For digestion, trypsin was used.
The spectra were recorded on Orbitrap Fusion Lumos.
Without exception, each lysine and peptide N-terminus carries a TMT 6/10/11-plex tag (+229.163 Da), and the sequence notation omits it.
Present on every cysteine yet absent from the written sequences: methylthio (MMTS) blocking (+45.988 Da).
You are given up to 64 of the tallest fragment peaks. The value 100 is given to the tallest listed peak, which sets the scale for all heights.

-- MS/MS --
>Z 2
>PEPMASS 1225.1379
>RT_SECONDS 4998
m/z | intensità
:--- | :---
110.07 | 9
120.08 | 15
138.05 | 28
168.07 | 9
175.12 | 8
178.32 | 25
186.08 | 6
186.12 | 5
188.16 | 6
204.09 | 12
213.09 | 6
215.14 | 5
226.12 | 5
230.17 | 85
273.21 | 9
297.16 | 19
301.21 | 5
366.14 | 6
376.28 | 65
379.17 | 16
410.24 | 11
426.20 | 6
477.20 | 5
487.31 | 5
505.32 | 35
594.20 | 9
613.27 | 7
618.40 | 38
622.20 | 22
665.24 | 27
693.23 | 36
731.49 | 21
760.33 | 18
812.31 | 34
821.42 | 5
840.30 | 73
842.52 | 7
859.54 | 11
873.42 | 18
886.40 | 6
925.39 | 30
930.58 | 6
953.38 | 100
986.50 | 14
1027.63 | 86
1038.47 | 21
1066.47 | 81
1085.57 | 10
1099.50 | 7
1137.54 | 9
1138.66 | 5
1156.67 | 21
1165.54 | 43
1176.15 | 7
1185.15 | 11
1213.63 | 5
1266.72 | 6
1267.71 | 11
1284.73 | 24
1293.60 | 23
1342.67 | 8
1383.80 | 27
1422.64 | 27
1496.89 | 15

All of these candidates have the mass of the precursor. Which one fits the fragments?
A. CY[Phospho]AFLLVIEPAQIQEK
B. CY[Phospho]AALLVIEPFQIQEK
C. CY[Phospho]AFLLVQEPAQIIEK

CY[Phospho]AFLLVQEPAQIIEK, option C. The counts of b and y ions that match are 12 for A, 5 for B and 20 for C.

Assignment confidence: firm
Marked peaks:
| m/z | ion |
|---|---|
| 376.28 | y1 |
| 505.32 | y2 |
| 618.40 | y3 |
| 731.49 | y4 |
| 859.54 | y5 |
| 930.58 | y6 |
| 1027.63 | y7 |
| 1156.67 | y8 |
| 1284.73 | y9 |
| 1383.80 | y10 |
| 1496.89 | y11 |
| 379.17 | b1 |
| 622.20 | b2 |
| 693.23 | b3 |
| 840.30 | b4 |
| 953.38 | b5 |
| 1066.47 | b6 |
| 1165.54 | b7 |
| 1293.60 | b8 |
| 1422.64 | b9 |
| 487.31 | y2-H2O |
| 842.52 | y5-NH3 |
| 1138.66 | y8-H2O |
| 1266.72 | y9-H2O |
| 1267.71 | y9-NH3 |
| 594.20 | a2 |
| 665.24 | a3 |
| 812.31 | a4 |
| 925.39 | a5 |
| 1038.47 | a6 |
| 1137.54 | a7 |
| 1176.15 | precursor-H3PO4 2+ |
| 297.16 | int(PAQ) |
| 410.24 | int(PAQI) |
| 426.20 | int(QEPA) |
| 120.08 | Imm-F |
| 230.17 | whole tag |